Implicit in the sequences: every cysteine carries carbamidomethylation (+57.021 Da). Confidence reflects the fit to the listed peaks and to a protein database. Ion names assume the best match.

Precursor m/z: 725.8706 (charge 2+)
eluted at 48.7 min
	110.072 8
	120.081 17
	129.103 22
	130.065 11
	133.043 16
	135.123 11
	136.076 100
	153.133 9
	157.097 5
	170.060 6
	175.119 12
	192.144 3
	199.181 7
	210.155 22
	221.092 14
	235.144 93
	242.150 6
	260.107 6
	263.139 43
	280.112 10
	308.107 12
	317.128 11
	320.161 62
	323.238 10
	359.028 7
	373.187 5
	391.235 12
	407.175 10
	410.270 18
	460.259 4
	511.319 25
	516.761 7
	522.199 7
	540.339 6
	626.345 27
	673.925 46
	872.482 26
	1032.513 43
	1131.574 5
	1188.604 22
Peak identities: 153.133 -> y1 +K(+6.02) | 210.155 -> y2 +G | 323.238 -> y3 +L | 410.270 -> y4 +S | 511.319 -> y5 +T | 626.345 -> y6 +D | 872.482 -> y8 +FV | 1032.513 -> y9 +C | 516.761 -> y9^2+ | 1131.574 -> y10 +V | 1188.604 -> y11 +G | 263.139 -> b2 +VY | 320.161 -> b3 +G | 135.123 -> y1-H2O | 192.144 -> y2-H2O | 235.144 -> a2 | 129.103 -> int(GV-CO) | 157.097 -> int(GV) | 221.092 -> int(YG) | 260.107 -> int(VC) | 280.112 -> int(CF-CO) | 308.107 -> int(CF) | 317.128 -> int(GVC) | 407.175 -> int(VCF) | 522.199 -> int(CFVD) | 120.081 -> imm F | 133.043 -> imm C(cam) | 136.076 -> imm Y
Suggested sequence: VYGVCFVDTSLGK(+6.02)
Certainty: secure
Other possibilities: none
Elemental formula: C59[13C]6H101N15O20S | Monoisotopic mass: 1449.7269 Da | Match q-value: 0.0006 | From protein: DNA mismatch repair protein Msh6 (Msh6, P54276) | Position in protein: 554-566 | Observed mass: 1449.727 Da

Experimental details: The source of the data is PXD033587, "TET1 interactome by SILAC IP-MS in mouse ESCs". This one is from Mus musculus. FLAG immunoprecipitation, SDS elution, SDS-PAGE with 5-7 gel slices per lane, trypsin digestion; nano reverse-phase C18 LC, LTQ-Orbitrap Velos with CID; SILAC light versus heavy (Lys6 or Lys8/Arg10) label swap. Sample conditions: material: embryonic stem cells; silac mix: Tet1 FLAG IP (light) vs empty vector IP (heavy). Proteins were proteolysed with trypsin. How were the spectra acquired? On LTQ Orbitrap Velos, using HCD.